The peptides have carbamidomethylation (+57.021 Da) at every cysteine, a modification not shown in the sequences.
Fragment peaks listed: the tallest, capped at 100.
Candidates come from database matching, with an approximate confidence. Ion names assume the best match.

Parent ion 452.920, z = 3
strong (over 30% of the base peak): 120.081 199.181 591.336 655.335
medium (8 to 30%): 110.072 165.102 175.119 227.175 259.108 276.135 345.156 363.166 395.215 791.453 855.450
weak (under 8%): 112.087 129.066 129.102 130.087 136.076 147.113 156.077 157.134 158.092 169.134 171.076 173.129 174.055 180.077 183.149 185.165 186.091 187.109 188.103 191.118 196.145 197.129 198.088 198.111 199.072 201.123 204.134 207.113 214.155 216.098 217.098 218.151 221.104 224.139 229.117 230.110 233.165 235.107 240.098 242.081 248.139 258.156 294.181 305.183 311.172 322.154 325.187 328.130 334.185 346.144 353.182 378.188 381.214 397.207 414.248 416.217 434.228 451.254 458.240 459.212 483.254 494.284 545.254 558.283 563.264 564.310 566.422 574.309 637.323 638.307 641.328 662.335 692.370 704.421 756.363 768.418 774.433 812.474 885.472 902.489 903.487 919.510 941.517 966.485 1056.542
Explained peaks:
175.119 → y1
322.154 → y2
459.212 → y3
230.110 → y3^2
558.283 → y4
655.335 → y5
768.418 → y6
855.450 → y7
227.175 → b2
158.092 → y1-NH3
258.156 → y2-CH4SO
395.215 → y3-CH4SO
198.111 → y3-CH4SO^2
494.284 → y4-CH4SO
591.336 → y5-CH4SO
638.307 → y5-NH3
704.421 → y6-CH4SO
791.453 → y7-CH4SO
919.510 → y8-CH4SO
966.485 → y8-NH3
483.254 → y8-H2O^2
199.181 → a2
169.134 → int. PV-CO
173.129 → int. SL-CO
188.103 → int. QS-CO
197.129 → int. PV
198.088 → int. QS-H2O
201.123 → int. SL
216.098 → int. QS
248.139 → int. FQ-CO
276.135 → int. FQ
334.185 → int. PVH
345.156 → int. FQS-H2O
363.166 → int. FQS
110.072 → immonium H
112.087 → immonium R-NH3
120.081 → immonium F
Assignment: LIFQSLPVHM[+15.9949]R (0.99)
Modifications: oxidation on M10
Chemical formula: C62H101N17O15S
Bonds covered: 8 of 10
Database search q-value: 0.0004
Residues whose order the peaks leave open: F3-Q4

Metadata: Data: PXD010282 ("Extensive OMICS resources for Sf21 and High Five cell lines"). Species in the dataset: Spodoptera frugiperda and Trichoplusia ni. Experimental condition: strain: Sf21; material: cells; extract: tryptic peptides, high pH reversed-phase prefractionated; method: MaxQuant Andromeda peak list, HCD FTMS. The digestion used trypsin. Fragment m/z values are singly charged equivalents where a charge could be assigned, and as recorded otherwise.